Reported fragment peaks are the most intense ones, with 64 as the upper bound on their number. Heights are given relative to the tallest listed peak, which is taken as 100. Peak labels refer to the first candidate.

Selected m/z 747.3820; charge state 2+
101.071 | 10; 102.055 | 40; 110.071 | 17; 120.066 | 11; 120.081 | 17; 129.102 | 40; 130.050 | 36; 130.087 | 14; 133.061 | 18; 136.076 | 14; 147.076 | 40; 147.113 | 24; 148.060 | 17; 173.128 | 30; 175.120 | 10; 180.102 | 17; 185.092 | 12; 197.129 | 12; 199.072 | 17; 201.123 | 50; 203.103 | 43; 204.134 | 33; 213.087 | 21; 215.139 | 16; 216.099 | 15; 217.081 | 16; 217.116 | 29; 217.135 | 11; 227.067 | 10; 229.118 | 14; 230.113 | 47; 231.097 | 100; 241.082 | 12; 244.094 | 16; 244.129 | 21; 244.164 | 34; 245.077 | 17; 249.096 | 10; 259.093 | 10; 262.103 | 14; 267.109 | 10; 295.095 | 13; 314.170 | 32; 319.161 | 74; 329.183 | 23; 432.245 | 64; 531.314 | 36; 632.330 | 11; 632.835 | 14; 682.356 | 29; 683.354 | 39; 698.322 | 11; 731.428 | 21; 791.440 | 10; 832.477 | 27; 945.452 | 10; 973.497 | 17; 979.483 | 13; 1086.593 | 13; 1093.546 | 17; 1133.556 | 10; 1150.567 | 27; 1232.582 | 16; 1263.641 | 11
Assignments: y1 = 147.11; y2 = 204.13; y3 = 319.16; y4 = 432.25; y5 = 531.31; y7 = 731.43; y8 = 832.48; y10 = 1093.55; y11 = 1150.57; y12^2 = 632.33; b2 = 231.10; y1-18 = 129.10; y1-17 = 130.09; y11-17 = 1133.56; b2-18 = 213.09; a2 = 203.10; immonium E = 102.06; y12^2 13C = 632.84
Assignment: TELGNM[Oxidation]TSIVLN[Deamidated]GK, probability 99%
Mods: oxidation on M6 and deamidation on N12; Molecular formula: C62H108N16O24S; Monoisotopic mass: 1492.7443 Da; Error: +3.4 ppm; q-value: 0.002; Protein match: Uncharacterized protein (GXM18_27270, A0ABX6JHK3); Taxon: Blautia producta; Order not shown by the fragments: T1-E2, N5-M6, S8-I9

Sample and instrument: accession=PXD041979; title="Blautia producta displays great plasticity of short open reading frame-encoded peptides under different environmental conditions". Biological source: Blautia producta ATCC 27340 = DSM 2950. Recorded for this sample: strain: DSM 2950; genome: CP039126; material: cells; time: exponential phase; medium: YCFA; extract: low-molecular-weight fraction, basic depletion (ACN/TEAB). Digestion was done with trypsin. Peptide fragmentation: HCD.